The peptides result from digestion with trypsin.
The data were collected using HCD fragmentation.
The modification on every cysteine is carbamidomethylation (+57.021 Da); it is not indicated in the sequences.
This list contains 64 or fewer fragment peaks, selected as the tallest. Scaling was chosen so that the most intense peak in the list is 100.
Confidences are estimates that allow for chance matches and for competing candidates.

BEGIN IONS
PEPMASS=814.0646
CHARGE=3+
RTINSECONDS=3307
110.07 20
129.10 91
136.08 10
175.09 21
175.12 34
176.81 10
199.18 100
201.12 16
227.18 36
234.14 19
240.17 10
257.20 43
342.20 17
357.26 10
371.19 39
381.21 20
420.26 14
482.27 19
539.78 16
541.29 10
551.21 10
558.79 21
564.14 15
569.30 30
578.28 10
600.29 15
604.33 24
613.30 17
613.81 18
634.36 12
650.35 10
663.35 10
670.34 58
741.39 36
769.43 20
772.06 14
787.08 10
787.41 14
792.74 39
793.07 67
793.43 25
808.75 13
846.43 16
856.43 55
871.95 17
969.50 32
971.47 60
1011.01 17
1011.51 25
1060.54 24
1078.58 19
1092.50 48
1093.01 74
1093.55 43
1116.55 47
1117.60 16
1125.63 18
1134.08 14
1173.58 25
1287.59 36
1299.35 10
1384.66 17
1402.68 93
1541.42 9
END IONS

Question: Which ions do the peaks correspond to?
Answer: y1 +R at 175.12, y4 +WKD at 604.33, y5 +H at 741.39, y5^2+ at 371.19, y7 +LD at 969.50, y8 +F at 1116.55, y8^2+ at 558.79, y13^2+ at 846.43, y17^2+ at 1092.50, b2 +KK at 257.20, b2^2+ at 129.10, b3 +Y at 420.26, b5 +DV at 634.36, b8^2+ +DTL at 482.27, b9^2+ +D at 539.78, b10^2+ +M(+15.99) at 613.30, b2-NH3 at 240.17, b9-H2O at 1060.54, precursor-CH4SO^3+ at 792.74, H immonium at 110.07, Y immonium at 136.08, b10^2+ isotope at 613.81, precursor-CH4SO^3+ isotope at 793.07, y17^2+ isotope at 1093.01

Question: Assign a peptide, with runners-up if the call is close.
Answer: KKYDVDTLDM(+15.99)VFLDHWKDR
Certainty: 99%

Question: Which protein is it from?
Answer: Catechol O-methyltransferase (COMT, P21964), residues 178 to 196.